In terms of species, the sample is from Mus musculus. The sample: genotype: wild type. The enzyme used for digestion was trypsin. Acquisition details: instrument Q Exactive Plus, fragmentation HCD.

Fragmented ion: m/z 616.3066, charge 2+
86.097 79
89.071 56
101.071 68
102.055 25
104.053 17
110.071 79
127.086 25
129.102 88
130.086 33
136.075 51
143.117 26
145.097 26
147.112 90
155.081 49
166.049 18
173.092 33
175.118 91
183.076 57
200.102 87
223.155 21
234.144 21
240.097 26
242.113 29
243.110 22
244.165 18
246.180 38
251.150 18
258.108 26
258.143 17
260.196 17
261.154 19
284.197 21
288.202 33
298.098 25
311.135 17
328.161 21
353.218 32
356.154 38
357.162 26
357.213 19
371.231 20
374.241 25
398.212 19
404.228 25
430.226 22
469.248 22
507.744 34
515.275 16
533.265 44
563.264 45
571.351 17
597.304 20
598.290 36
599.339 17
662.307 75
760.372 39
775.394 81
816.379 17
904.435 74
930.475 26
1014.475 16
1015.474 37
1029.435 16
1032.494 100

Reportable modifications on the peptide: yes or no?
Nope.

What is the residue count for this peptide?
11 residues in total.

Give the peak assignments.
mz,ion
86.097,imm L/I
101.071,imm Q
102.055,imm E
110.071,imm H
129.102,y1-H2O
130.086,y1-NH3
136.075,imm Y
145.097,a2
147.112,y1
155.081,b2-H2O
173.092,b2
398.212,y3
469.248,y4
597.304,y5
760.372,y6
816.379,b8-H2O
930.475,y8

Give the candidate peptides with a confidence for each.
1) ATEGLYQANHK	99%

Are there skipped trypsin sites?
It has none.

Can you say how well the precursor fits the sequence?
Computed m/z 616.3069, giving -0.5 ppm error.